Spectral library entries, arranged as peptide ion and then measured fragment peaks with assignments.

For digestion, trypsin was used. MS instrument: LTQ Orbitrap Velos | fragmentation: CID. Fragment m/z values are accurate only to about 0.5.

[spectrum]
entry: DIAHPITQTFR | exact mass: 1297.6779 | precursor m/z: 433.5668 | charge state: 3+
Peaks
201.1 (164) (a2)
209.1 (15)
229.1 (94) (b2)
326.7 (17)
365.5 (12)
374.8 (30)
415.7 (23)
416.3 (12)
421.6 (111)
422.5 (17)
423.5 (64)
424.4 (31)
527.0 (197) (y9-H2O++)
536.0 (999) (y9++)
536.8 (12)
551.4 (28) (y4)
647.3 (23) (b6)
652.4 (13) (y5)
862.5 (26) (y7)
863.5 (15) (y7 M+1)
ID confidence: confident

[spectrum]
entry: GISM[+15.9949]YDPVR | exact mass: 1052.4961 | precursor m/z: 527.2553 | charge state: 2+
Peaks
171.1 (24) (b2)
235.0 (25)
258.2 (21) (b3)
345.3 (16)
371.3 (163) (y3)
387.1 (45)
398.5 (32)
405.1 (45) (b4)
410.1 (24)
413.3 (26)
424.0 (44)
425.6 (16)
428.3 (19)
433.1 (65)
437.1 (19)
442.2 (999) (y7++)
454.4 (19)
456.3 (22)
458.5 (16)
460.3 (18)
461.4 (16)
465.5 (16)
468.2 (14)
469.0 (33)
470.0 (20)
472.1 (19)
482.2 (14)
483.2 (16)
486.3 (157) (y4)
491.3 (19)
494.4 (15)
495.3 (89)
496.0 (17)
497.1 (17)
499.1 (34)
500.0 (28)
501.1 (15)
502.2 (16)
504.3 (26)
505.1 (49)
506.0 (31)
509.0 (219)
509.9 (135)
511.0 (21)
511.9 (15)
513.1 (34)
514.7 (54)
515.5 (26)
518.1 (646) (prec-H2O++)
518.9 (67)
539.5 (19)
540.4 (15)
545.1 (27)
550.4 (20)
568.3 (71) (b5)
575.6 (15)
582.1 (41)
588.1 (33)
595.7 (20)
607.3 (54)
608.4 (24)
619.0 (14)
624.5 (16)
625.8 (98)
631.8 (27)
632.5 (24)
633.6 (16)
642.7 (15)
643.6 (56)
649.4 (234) (y5)
650.3 (15) (y5 M+1)
652.7 (18)
665.3 (33) (b6-H2O)
668.5 (24)
671.7 (17)
672.5 (26)
675.6 (16)
676.6 (17)
680.7 (38)
681.7 (100)
683.2 (216) (b6)
684.0 (50) (b6 M+1)
691.1 (224)
692.0 (16)
694.4 (31)
695.6 (29)
696.5 (27)
697.6 (28)
703.8 (18)
707.6 (15)
725.3 (17)
734.3 (28)
739.6 (17)
740.6 (23)
792.5 (17)
796.5 (70) (y6)
812.6 (37)
879.5 (34) (b8)
882.7 (34)
883.5 (235) (y7)
ID confidence: confident

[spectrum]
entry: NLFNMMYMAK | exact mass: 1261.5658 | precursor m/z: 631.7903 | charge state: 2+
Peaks
200.1 (97) (a2 or y2-H2O)
228.1 (79) (b2)
349.2 (52) (y3)
375.2 (133) (b3)
381.3 (58)
437.7 (59)
452.3 (60)
457.3 (83)
483.3 (35)
489.4 (42) (b4)
510.5 (33)
512.2 (128) (y4)
518.3 (51)
523.4 (72)
533.5 (52)
551.5 (38)
559.0 (58)
563.7 (33)
570.6 (65)
574.8 (56)
579.7 (61)
580.4 (70)
586.5 (37)
588.4 (38)
591.1 (72)
592.4 (34)
594.5 (86)
603.3 (53) (b5-NH3)
608.2 (34)
609.2 (33)
613.4 (120)
614.5 (141)
615.5 (62)
616.7 (42)
617.6 (46)
619.0 (104)
619.8 (39)
620.4 (208) (b5)
622.8 (162) (prec-H2O++)
623.5 (58)
642.8 (34)
643.5 (81) (y5)
650.8 (53)
651.8 (38)
664.3 (35)
676.8 (60)
677.5 (37)
681.5 (51)
683.4 (82)
685.8 (40)
686.6 (39)
706.5 (97)
707.5 (43)
710.2 (72)
719.1 (109)
721.3 (95)
722.1 (59)
733.5 (35) (b6-H2O)
734.3 (50) (b6-NH3)
747.6 (46)
749.5 (51)
751.5 (44) (b6)
753.9 (38)
754.6 (40)
756.8 (95)
757.5 (62)
760.1 (46)
774.4 (113) (y6)
775.6 (63) (y6 M+1)
780.6 (35)
783.4 (37)
791.5 (35)
792.8 (53)
800.7 (47)
809.9 (49)
810.6 (58)
811.7 (35)
813.8 (40)
814.7 (50)
815.7 (46)
823.1 (136)
824.5 (44)
831.9 (99)
832.6 (90)
835.7 (35)
836.5 (55)
853.4 (49)
873.7 (34)
874.5 (71)
887.6 (73)
888.5 (378) (y7)
897.3 (53)
914.5 (39) (b7)
1018.6 (33)
1019.7 (33)
1035.5 (999) (y8)
1036.5 (55) (y8 M+1)
1099.6 (45) (b9-NH3)
1116.7 (35)
1158.7 (73)
ID confidence: confident